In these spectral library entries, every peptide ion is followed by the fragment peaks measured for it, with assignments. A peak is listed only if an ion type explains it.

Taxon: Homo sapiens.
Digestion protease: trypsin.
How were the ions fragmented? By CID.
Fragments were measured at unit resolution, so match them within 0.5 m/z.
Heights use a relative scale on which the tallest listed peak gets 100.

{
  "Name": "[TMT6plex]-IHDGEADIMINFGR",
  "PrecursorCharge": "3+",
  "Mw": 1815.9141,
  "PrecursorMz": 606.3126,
  "peaks": [[379.36,4,"y3"],[391.38,12,"b5++"],[426.91,13,"b6++"],[480.47,2,"b2"],[484.45,100,"b7++"],[493.26,16,"y4"],[494.33,5,"y4 isotope"],[540.74,40,"b8++"],[588.34,7,"y5-H2O"],[589.32,10,"y5-NH3"],[590.41,3,"y5-NH3 isotope"],[663.02,12,"b10++"],[720.08,8,"b11++"],[737.36,36,"y6"],[738.34,17,"y6 isotope"],[781.37,3,"b5"],[782.37,1,"b5 isotope"],[850.44,8,"y7"],[851.48,4,"y7 isotope"],[965.51,8,"y8"],[966.48,5,"y8 isotope"],[967.48,6,"b7"],[968.45,3,"b7 isotope"],[1036.59,3,"y9"],[1037.62,2,"y9 isotope"],[1080.56,2,"b8"]]
}
Chance of being right: 0.99

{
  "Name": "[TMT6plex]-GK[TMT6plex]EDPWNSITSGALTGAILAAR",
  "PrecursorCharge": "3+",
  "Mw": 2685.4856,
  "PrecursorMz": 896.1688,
  "peaks": [[444.95,100,"b4++"],[643.53,16,"b7++"],[671.46,15,"y7"],[686.82,21,"b8++"],[772.48,27,"y8"],[794.15,23,"b10++"],[828.63,12,"b11-H2O++"],[837.53,17,"b11++"],[851.71,12,"y17++"],[866.27,25,"b12++"],[885.27,87,"y9"],[957.81,16,"y19++"],[1008.89,23,"b15++"],[1013.72,23,"y11"],[1014.67,17,"y11 isotope"],[1022.26,13,"y20++"],[1100.71,23,"y12"],[1101.73,18,"y12 isotope"],[1201.82,32,"y13"],[1202.71,27,"y13 isotope"],[1799.11,25,"y18"],[1800.13,31,"y18 isotope"]]
}
Chance of being right: 0.99

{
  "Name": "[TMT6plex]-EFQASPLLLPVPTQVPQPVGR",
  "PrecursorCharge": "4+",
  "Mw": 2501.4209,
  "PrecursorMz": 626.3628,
  "peaks": [[327.42,21,"y6++"],[396.88,12,"b5++"],[428.30,11,"y4"],[501.99,19,"b7++"],[540.04,23,"y10++"],[558.50,51,"b8++"],[615.07,100,"b9++"],[634.33,4,"b3"],[638.10,70,"y12++"],[653.35,57,"y6"],[654.34,25,"y6 isotope"],[663.55,3,"b10++"],[685.54,11,"y13-H2O++"],[694.61,13,"y13++"],[705.37,6,"b4"],[713.08,6,"b11++"],[735.44,4,"y7-NH3"],[742.15,8,"y14-H2O++"],[751.15,7,"y14++"],[792.42,26,"b5"],[793.40,12,"b5 isotope"],[856.27,18,"y16++"],[876.19,5,"b14++"],[925.74,28,"b15++"],[1002.55,4,"b7"],[1078.67,4,"y10"],[1115.73,4,"b8"],[1116.68,3,"b8 isotope"],[1228.79,4,"b9"],[1425.02,3,"b11"],[1425.99,3,"b11 isotope"]]
}
Chance of being right: 0.99